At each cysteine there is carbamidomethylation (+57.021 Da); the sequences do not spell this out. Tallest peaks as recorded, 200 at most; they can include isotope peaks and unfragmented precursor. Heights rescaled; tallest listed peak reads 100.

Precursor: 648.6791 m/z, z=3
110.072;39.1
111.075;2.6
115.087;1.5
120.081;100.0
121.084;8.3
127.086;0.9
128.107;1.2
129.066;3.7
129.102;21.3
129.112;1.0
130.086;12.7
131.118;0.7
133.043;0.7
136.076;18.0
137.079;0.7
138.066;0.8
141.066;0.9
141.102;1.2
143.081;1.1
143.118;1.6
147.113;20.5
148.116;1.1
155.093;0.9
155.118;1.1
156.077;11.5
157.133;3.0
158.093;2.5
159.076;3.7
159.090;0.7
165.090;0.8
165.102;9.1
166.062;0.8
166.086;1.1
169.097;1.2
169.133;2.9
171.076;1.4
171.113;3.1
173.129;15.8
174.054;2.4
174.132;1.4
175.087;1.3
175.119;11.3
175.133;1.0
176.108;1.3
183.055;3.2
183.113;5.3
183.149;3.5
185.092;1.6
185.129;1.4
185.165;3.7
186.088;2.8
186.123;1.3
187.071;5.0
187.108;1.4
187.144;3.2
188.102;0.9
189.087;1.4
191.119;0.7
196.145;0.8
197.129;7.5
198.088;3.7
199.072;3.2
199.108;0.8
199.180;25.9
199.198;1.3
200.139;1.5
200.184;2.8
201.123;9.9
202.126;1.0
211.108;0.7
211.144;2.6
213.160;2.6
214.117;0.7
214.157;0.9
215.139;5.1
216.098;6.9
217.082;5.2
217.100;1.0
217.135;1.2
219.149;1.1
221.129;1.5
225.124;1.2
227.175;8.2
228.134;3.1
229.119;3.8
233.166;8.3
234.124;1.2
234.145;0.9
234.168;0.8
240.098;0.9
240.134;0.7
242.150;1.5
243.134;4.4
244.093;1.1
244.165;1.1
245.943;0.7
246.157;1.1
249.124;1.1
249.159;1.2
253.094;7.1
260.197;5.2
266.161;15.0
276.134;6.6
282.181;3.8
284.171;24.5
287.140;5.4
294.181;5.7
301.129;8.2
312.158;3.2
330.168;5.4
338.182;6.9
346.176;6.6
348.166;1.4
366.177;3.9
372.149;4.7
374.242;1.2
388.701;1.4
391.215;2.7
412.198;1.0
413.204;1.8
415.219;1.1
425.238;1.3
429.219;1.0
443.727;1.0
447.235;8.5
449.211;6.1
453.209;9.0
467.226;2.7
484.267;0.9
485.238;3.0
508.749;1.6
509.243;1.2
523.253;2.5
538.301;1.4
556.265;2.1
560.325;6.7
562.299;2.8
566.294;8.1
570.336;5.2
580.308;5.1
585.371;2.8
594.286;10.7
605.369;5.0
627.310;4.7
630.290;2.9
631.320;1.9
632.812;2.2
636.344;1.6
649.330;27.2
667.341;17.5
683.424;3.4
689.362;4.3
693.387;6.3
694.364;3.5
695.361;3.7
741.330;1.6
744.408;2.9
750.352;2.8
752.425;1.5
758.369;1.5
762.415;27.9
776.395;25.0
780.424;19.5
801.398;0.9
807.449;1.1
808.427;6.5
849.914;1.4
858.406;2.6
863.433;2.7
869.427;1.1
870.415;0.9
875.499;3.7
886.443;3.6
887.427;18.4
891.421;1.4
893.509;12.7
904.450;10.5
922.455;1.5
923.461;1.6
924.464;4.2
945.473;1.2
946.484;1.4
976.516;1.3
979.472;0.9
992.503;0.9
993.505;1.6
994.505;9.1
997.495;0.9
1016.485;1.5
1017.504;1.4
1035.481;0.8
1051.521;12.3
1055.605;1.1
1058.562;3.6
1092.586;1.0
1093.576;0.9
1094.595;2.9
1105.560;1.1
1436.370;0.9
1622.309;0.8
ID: SLHDLTLLFQSELYHK, 99%
Mods: none
Calculated mass: 1943.0153 Da
Intensity explained: 63%
Cleavages seen: 14 of 15
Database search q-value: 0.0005
Measured neutral mass: 1943.015 Da
Order taken from the database: S1-L2
Assigned peaks: imm H 110.072 | imm H iso1 111.075 | imm F 120.081 | imm F iso1 121.084 | y1-H2O 129.102 | y1-NH3 130.086 | imm Y 136.076 | imm Y iso1 137.079 | y1 147.113 | y1 iso1 148.116 | a2 173.129 | a2 iso1 174.132 | b2-H2O 183.113 | int(LT-CO) 187.144 | int(QS-CO) 188.102 | int(SE-CO) 189.087 | int(LT-H2O) 197.129 | int(QS-H2O) 198.088 | int(SE-H2O) 199.072 | int(LL-CO) 199.180 | int(LL-CO) iso1 200.184 | b2 201.123 | b2 iso1 202.126 | int(LT) 215.139 | int(QS) 216.098 | int(SE) 217.082 | int(QS) iso1 217.100 | int(EL-H2O) 225.124 | int(LL) 227.175 | int(DL) 229.119 | int(EL) 243.134 | int(HD) 253.094 | y2-H2O 266.161 | int(FQ) 276.134 | y2 284.171 | int(YH) 301.129 | int(DLT) 330.168 | b3 338.182 | int(LHD) 366.177 | int(LLF) 374.242 | y6^2 388.701 | y7-H2O^2 443.727 | y3 447.235 | b4 453.209 | int(HDLT) 467.226 | a5 538.301 | y4 560.325 | b5 566.294 | b6 667.341 | y5 689.362 | a7 752.425 | b7-H2O 762.415 | y6 776.395 | b7 780.424 | b8-H2O 875.499 | y7-H2O 886.443 | y7-NH3 887.427 | b8 893.509 | y7 904.450 | y8 1051.521

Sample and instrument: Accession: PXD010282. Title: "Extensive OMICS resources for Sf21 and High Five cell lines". The study's record names Spodoptera frugiperda and Trichoplusia ni. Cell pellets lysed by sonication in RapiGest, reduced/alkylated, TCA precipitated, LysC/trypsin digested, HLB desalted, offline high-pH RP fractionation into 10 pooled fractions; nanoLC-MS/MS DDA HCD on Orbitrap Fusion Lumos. Conditions of this sample: strain: Sf21; material: cells; extract: tryptic peptides, high pH reversed-phase prefractionated; method: MaxQuant Andromeda peak list, HCD FTMS. Proteins were digested with trypsin. The software merged each recognised isotope cluster into one peak at charge 1.